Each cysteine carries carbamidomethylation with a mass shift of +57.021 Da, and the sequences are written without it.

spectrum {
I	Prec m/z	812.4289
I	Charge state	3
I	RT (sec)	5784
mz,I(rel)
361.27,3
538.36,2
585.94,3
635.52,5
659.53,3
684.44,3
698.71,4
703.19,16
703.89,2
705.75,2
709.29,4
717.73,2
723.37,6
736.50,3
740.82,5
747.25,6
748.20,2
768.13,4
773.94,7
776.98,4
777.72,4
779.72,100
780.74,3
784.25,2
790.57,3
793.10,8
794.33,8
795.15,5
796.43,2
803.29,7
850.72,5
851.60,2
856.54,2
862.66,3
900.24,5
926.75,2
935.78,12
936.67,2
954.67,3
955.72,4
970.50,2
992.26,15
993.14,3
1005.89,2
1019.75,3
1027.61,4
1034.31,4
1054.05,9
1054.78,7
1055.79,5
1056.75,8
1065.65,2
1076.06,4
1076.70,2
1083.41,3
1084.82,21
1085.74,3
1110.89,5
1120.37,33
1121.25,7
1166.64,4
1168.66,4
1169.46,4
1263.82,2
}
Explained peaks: y10 1166.64, y13++ +R[Label:13C(6)15N(4)]HD 793.10, y16++ +AVD 935.78, y17++ +L 992.26, y18++ +A 1027.61, y21++ +AGG 1120.37, y22++ +P 1168.66, y22+++ 779.72, b9 736.50, b13++ 635.52, y20++ or b21++ 1084.82
Hits: {"VPAGGALAVDR[Label:13C(6)15N(4)]HDFSGYITETLK[Label:13C(6)15N(2)]": "very high"}
Formula: C96[13C]12H169N23[15N]6O34
Calculated mass: 2434.2611 Da
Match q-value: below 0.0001
Protein match: Methylenetetrahydrofolate--tRNA-(uracil-5-)-methyltransferase TrmFO (trmFO, A6QGF1)
Location: 88-110
Precursor neutral mass: 2434.265 Da

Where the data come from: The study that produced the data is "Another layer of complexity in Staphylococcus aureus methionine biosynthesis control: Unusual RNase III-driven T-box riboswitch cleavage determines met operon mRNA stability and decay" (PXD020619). Sample source (organism): Staphylococcus aureus subsp. aureus str. Newman. The peptides come from proteins digested with trypsin. Frag. method: CID. Fragment masses are of low resolution, good to about 0.5 m/z.